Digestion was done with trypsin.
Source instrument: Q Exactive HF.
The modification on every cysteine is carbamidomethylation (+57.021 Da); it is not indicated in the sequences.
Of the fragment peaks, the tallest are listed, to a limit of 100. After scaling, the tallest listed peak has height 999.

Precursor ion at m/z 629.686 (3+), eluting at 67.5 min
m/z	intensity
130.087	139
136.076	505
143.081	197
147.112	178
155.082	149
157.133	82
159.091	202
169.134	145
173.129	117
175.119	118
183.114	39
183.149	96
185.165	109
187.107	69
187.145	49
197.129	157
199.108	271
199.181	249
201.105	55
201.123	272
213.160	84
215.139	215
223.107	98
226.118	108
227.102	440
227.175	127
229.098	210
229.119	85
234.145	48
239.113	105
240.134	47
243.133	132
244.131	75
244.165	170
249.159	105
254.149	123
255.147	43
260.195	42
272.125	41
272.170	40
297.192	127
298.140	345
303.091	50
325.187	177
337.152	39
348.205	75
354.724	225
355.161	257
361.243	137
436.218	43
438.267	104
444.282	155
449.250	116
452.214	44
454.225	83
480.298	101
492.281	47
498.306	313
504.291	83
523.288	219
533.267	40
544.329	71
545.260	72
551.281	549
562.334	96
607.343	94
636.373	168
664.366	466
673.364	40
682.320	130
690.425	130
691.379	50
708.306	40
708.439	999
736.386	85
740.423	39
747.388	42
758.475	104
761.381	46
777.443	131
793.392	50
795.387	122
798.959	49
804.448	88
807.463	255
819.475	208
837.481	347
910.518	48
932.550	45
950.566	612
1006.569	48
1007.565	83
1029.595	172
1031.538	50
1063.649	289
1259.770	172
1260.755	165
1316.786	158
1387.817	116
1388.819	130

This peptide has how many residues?
Peptide length = 18 residues.

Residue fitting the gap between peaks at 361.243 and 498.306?
gap=137.063; residue=histidine (H); residue mass=137.059

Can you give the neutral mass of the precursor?
1886.036 Da, calculated as (m/z − 1.00728) × 3.

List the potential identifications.
  AAMPEAGPVILEPIHTLK (0.99)

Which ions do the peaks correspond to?
y1-NH3	130.087
b2	143.081
y1	147.112
internal AGP	226.118
internal GPV	254.149
y2	260.195
y5-H2O++	297.192
internal PEA	298.140
internal AGPV	325.187
y6++	354.724
internal PEAG	355.161
y3	361.243
internal PIHT	449.250
internal PEAGP	452.214
y4-H2O	480.298
y4	498.306
internal PEAGPV	551.281
internal PIHTL	562.334
y6-H2O	690.425
y6	708.439
y15-NH3++	798.959
y15++	807.463
y7-H2O	819.475
y7	837.481
y8-H2O	932.550
y8	950.566
y9	1063.649
y11	1259.770
y12	1316.786
y13	1387.817
y13 isotope	1388.819

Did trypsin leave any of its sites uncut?
Missed cleavages: none.